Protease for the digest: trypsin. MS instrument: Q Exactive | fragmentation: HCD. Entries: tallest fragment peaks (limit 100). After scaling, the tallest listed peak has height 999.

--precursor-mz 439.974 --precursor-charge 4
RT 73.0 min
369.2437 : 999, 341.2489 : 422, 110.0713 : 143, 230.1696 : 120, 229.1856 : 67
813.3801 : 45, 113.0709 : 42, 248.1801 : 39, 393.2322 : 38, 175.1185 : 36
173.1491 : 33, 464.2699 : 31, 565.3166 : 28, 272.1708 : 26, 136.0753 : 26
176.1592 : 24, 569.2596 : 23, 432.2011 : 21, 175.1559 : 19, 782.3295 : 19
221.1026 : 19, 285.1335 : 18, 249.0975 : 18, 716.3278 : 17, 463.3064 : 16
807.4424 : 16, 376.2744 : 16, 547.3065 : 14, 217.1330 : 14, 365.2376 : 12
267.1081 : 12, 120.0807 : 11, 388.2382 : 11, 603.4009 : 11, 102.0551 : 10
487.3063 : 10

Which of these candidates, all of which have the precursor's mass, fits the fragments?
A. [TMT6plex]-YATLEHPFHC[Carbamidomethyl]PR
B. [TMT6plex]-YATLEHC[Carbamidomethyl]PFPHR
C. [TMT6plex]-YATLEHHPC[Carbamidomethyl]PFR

[TMT6plex]-YATLEHPFHC[Carbamidomethyl]PR, option A. The b and y ions that match come to 11 for A, 6 for B and 6 for C.

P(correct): 99%
Identified fragments:
102.0551 immonium E
110.0713 immonium H
120.0807 immonium F
136.0753 immonium Y
175.1185 y1+
230.1696 tag ion
272.1708 y2+
285.1335 y4++
365.2376 a1+
393.2322 b1+
432.2011 y3+
464.2699 b2+
547.3065 b3-H2O+
565.3166 b3+
569.2596 y4+
716.3278 y5+
807.4424 b5+
813.3801 y6+